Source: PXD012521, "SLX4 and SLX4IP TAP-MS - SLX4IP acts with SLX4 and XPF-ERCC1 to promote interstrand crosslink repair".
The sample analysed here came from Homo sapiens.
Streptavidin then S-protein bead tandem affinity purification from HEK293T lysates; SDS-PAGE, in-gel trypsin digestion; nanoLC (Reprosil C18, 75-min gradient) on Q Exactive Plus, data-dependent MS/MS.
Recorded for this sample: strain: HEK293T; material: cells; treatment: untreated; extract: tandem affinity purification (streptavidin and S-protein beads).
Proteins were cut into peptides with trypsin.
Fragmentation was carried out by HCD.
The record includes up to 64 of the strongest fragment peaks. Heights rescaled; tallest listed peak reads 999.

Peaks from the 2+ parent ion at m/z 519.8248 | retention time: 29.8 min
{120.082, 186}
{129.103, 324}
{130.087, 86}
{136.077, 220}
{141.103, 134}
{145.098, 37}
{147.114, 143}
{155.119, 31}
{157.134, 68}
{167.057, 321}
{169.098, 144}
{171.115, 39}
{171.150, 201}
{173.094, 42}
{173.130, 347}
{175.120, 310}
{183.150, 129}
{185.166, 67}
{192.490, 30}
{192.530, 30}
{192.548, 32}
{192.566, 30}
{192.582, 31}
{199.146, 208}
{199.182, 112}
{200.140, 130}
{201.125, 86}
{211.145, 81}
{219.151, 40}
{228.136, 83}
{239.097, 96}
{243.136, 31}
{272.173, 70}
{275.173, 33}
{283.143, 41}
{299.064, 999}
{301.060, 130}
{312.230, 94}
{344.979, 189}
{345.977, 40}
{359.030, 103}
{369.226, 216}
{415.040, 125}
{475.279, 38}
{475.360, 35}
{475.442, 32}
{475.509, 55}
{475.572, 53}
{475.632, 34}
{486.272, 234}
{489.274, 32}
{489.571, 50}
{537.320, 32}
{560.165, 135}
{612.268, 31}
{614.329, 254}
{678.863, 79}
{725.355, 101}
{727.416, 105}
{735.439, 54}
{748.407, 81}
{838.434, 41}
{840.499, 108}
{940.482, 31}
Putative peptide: VVLLGAPNAGK
Chance of being right: 0.99
Formula: C47H83N13O13 | Theoretical neutral mass: 1037.6233 Da | Precursor mass error: +11.3 ppm | Share of listed intensity explained: 24% | Bonds covered: 6 of 10 | Order not fixed by the main ion series: G5-A6, P7-N8, A9-G10
Annotated peaks: {"129.103": "y1-18", "130.087": "y1-17", "147.114": "y1", "171.150": "a2", "199.146": "b2", "275.173": "y3", "312.230": "b3", "486.272": "y5", "614.329": "y7", "727.416": "y8", "840.499": "y9"}